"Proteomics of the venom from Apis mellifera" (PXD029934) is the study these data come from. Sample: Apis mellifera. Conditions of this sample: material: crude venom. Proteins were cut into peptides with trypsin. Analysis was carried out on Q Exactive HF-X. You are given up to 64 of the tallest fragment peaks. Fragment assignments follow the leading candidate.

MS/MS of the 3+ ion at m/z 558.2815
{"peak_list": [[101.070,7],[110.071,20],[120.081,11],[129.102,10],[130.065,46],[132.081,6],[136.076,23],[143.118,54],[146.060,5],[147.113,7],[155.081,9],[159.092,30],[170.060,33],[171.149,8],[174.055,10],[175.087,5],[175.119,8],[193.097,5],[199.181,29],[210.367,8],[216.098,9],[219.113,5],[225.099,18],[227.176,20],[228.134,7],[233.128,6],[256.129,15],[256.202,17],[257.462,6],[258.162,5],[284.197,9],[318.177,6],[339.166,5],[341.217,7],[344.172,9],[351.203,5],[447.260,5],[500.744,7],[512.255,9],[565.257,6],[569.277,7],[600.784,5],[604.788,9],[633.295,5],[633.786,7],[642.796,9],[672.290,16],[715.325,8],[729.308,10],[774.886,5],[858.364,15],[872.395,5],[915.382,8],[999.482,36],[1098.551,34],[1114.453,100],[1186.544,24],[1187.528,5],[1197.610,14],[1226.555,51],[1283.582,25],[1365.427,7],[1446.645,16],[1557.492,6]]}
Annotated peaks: 159.09 -> imm(W), 199.18 -> a2, 1283.58 -> y11, 1186.54 -> y10, 136.08 -> imm(Y), 227.18 -> b2, 110.07 -> imm(H), 1446.65 -> y12, 256.13 -> PGT internal, 729.31 -> y6, 129.10 -> y1-H2O, 512.26 -> y4, 915.38 -> y7, 715.33 -> y12-NH3²⁺, 569.28 -> y5, 633.79 -> y11-NH3²⁺, 147.11 -> y1, 318.18 -> y3, 565.26 -> y9²⁺, 633.30 -> y11-H2O²⁺
Sequence: IIYPGTLWC(+57.02)GH(+57.02)GNK
Posterior probability: 55%
Other contenders: (+57.02)-IIYPGTLWC(+57.02)GHGNK, 15%
Measured neutral mass: 1671.823 Da